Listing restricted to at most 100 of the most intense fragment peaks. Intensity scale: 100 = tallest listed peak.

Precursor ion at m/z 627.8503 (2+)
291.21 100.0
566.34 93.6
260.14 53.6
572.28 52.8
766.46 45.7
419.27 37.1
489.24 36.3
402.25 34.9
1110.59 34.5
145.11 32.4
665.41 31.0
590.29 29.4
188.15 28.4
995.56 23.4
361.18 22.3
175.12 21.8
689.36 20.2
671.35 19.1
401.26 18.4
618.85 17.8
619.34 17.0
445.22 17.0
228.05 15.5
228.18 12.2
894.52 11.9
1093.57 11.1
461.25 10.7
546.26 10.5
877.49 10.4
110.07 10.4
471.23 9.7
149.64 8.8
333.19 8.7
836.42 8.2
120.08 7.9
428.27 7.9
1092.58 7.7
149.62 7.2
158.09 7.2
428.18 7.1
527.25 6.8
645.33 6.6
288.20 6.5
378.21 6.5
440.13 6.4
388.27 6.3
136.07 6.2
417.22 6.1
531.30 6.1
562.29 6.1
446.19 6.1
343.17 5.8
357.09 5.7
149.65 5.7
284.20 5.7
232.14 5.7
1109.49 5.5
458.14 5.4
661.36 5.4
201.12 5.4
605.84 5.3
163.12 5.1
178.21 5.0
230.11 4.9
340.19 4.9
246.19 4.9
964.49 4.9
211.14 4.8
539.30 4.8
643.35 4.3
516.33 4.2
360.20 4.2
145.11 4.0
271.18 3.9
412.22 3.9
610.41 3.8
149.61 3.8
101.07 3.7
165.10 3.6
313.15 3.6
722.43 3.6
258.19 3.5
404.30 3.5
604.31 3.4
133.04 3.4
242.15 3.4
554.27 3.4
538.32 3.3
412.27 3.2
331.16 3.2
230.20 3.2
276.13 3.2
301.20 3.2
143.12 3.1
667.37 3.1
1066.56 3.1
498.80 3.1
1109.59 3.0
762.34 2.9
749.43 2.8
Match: (itraq4)-DTQTVFQK(itraq4) (prob. 99%)
PTMs: an iTRAQ 4-plex tag on the N-terminus and an iTRAQ 4-plex tag on K8; Chemical formula: C50[13C]6H91N13[15N]2O17; Error: +0.1 ppm; Intensity explained: 66%; Source protein: IQ motif and ubiquitin-like domain-containing protein (Iqub, Q8CDK3); Position in protein: 283-290; Taxon: Mus musculus; Stretches of unproven order: none
Peak annotations: y1+ 291.21, y2+ 419.27, y3+ 566.34, y4+ 665.41, y5+ 766.46, y6+ 894.52, y7+ 995.56, b1+ 260.14, b2+ 361.18, b3+ 489.24, b4+ 590.29, b5+ 689.36, b6+ 836.42, b7+ 964.49, y2-H2O+ 401.26, y2-NH3+ 402.25, y5-NH3+ 749.43, y6-NH3+ 877.49, b2-H2O+ 343.17, b3-H2O+ 471.23, b4-H2O+ 572.28, b5-H2O+ 671.35, a1+ 232.14, a2+ 333.19, a3+ 461.25, a4+ 562.29, a5+ 661.36, precursor-H2O++ 618.85, precursor-NH3++ 619.34, internal-TV 201.12, internal-TQ 230.11, internal-FQ 276.13, internal-TQT-H2O 313.15, internal-TQT 331.16, imm Q 101.07, imm F 120.08, whole tag 145.11

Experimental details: Biological source: Mus musculus. Conditions of this sample: material: sperm; itraq mix: Cmtm4 knockout and wild type. Digestion of the proteins employed trypsin. The measurements were made on Q Exactive.